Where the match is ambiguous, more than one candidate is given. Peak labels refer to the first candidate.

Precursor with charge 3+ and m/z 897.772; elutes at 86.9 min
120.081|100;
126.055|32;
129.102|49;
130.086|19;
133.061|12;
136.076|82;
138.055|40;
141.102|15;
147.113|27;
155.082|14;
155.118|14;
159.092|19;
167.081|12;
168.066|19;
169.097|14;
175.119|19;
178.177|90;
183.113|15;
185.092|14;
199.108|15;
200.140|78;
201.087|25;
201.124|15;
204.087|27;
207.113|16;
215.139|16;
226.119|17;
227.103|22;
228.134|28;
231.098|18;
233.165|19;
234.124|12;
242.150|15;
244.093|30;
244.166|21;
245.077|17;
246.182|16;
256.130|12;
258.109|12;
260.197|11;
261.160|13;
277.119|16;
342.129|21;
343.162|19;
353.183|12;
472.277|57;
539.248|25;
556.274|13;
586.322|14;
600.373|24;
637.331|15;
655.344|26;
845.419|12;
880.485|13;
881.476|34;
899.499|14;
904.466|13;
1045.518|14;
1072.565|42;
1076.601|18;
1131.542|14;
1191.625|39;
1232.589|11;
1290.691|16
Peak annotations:
120.081	F immonium
200.140	a2
472.277	y4
129.102	y1-H2O
1191.625	y10
228.134	b2
147.113	y1
600.373	y5
130.086	y1-NH3
343.162	b3
1076.601	y9
246.182	y2
1290.691	y11
1232.589	y21 2+
Leading candidate: NIDQSEFEGFSFVN(+0.98)SEFLKPEVK
Assignment confidence: highly likely
Chemical formula: C123H179N27O41
Calculated monoisotopic mass: 2690.2752 Da
Share of listed intensity explained: 33%
Bond coverage: 9 of 22
Precursor neutral mass: 2690.294 Da
Residues the ladder does not order: N1-I2, Q4-F12, S15-L18, P20-E21

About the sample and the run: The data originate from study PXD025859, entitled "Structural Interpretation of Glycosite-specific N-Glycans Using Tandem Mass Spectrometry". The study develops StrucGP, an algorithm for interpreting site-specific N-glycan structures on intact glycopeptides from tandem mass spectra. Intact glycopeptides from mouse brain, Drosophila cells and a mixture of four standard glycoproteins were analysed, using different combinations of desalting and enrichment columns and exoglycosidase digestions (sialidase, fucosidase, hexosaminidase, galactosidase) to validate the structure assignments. Sample details: organism: Mus musculus; material: brain; treatment: hexosaminidase. Proteolysis was carried out with trypsin. Tandem mass spectra were obtained on Orbitrap Fusion Lumos by means of HCD fragmentation.